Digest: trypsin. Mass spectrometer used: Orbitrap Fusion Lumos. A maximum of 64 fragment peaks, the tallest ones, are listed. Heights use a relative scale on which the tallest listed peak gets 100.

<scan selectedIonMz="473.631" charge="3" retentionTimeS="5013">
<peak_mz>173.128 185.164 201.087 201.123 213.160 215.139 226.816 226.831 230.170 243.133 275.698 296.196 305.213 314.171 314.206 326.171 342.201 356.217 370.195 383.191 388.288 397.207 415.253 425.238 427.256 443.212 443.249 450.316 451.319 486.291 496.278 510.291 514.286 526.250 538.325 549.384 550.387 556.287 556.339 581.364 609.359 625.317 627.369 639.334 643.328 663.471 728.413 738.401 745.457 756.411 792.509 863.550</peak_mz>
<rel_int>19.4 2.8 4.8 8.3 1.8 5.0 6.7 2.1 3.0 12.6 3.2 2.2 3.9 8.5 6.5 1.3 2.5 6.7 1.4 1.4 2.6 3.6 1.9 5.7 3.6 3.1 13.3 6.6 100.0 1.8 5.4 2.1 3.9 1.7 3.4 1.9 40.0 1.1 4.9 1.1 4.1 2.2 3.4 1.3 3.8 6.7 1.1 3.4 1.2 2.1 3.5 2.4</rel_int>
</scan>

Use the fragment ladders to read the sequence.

The neutral mass is 1417.871 Da for the 3+ precursor at m/z 473.631.

y series, C-terminal end first, starting from the mass of water plus a proton (19.018):
y1 451.319: +432.301 = K(+304.21)
y2 550.387: +99.068 = V
y3 663.471: +113.084 = L/I
y4 792.509: +129.038 = E
y5 863.550: +71.041 = A
MH+ - last y ion: 555.33 = a stretch of undetermined residues

Take a proton (1.007) as the start and read the b series from the N-terminus:
b2 201.123: +200.116 = a mass that would fit L/I + S, or T + V
b3 314.206: +113.083 = L/I
b4 443.249: +129.043 = E
b5 556.339: +113.090 = L/I
b6 627.369: +71.030 = A
b7 756.411: +129.042 = E
Remaining mass between the last b ion and MH+ - H2O: 644.46 = a stretch of undetermined residues

The steps fix {200.116}LELAELVK(tmtpro), where a mass stands for residues that they leave open. Each L may be isoleucine.

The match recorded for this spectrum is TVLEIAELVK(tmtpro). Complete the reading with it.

Gap 200.116 -> TV (200.116)
The peptide's calculated mass is 1417.872 Da.

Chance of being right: 0.99
Annotated peaks: 451.319 -> y1 | 550.387 -> y2 | 275.698 -> y2^2 | 663.471 -> y3 | 792.509 -> y4 | 863.550 -> y5 | 201.123 -> b2 | 314.206 -> b3 | 443.249 -> b4 | 556.339 -> b5 | 627.369 -> b6 | 756.411 -> b7 | 296.196 -> b3-18 | 425.238 -> b4-18 | 538.325 -> b5-18 | 609.359 -> b6-18 | 738.401 -> b7-18 | 173.128 -> a2 | 415.253 -> a4 | 728.413 -> a7 | 185.164 -> int(VL-28) | 201.087 -> int(AE) | 213.160 -> int(VL) | 215.139 -> int(LE-28) | 243.133 -> int(LE) | 314.171 -> int(EIA) | 342.201 -> int(VLE) | 356.217 -> int(LEI) | 427.256 -> int(LEIA) | 443.212 -> int(EIAE) | 305.213 -> cleaved tag